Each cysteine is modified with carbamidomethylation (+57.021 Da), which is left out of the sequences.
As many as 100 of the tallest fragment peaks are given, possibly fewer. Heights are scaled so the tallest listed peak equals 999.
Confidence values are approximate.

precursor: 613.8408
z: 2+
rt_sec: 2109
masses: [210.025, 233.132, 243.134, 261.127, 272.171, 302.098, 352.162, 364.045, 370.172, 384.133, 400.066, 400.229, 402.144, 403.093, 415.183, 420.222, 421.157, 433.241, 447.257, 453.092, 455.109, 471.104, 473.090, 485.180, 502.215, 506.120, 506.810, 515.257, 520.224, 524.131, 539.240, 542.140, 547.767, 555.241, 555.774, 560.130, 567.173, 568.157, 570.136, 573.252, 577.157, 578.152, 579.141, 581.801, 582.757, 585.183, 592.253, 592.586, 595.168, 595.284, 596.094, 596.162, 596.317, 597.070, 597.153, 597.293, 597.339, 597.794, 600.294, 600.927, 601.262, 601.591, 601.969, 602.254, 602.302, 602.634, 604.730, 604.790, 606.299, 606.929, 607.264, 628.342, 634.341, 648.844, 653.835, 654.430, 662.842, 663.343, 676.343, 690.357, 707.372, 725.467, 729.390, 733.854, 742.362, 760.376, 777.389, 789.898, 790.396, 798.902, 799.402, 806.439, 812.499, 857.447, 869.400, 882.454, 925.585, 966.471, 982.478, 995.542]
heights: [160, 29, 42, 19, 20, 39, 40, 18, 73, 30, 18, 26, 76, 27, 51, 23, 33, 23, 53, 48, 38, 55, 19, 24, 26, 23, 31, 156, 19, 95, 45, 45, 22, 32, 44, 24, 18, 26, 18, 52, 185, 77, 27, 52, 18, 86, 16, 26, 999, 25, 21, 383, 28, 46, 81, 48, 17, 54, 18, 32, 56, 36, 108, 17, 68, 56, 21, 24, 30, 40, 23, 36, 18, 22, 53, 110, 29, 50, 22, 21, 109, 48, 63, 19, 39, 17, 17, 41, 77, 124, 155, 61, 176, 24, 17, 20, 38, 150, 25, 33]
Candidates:
1. DGEISAPIVIGR 90%
Modified residues: none; Mass error: +0.3 ppm; Share of listed intensity explained: 10%; Backbone bonds with an ion: 6 of 11; Taxon: Staphylococcus aureus; Observed mass: 1225.667 Da
Matched peaks:
- 812.499: y_8
- 654.430: y_6
- 573.252: b_6
- 415.183: b_4
- 725.467: y_7
- 302.098: b_3
- 925.585: y_9
- 995.542: b_10
- 555.241: b_6-H2O
- 502.215: b_5
- 882.454: b_9

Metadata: Species: Staphylococcus aureus. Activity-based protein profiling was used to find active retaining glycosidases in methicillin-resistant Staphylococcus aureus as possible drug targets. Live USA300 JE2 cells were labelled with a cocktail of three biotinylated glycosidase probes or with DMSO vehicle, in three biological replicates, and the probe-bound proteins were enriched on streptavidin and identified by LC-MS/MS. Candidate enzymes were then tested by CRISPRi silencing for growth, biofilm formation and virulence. Conditions of this sample: strain: USA300 JE2; material: cells; medium: tryptic soy agar with 100 mM MgCl2; time: 24 h growth; extract: streptavidin enrichment of probe-labelled proteins. Digestion was done with trypsin. Instrument and fragmentation method: LTQ Orbitrap, CID.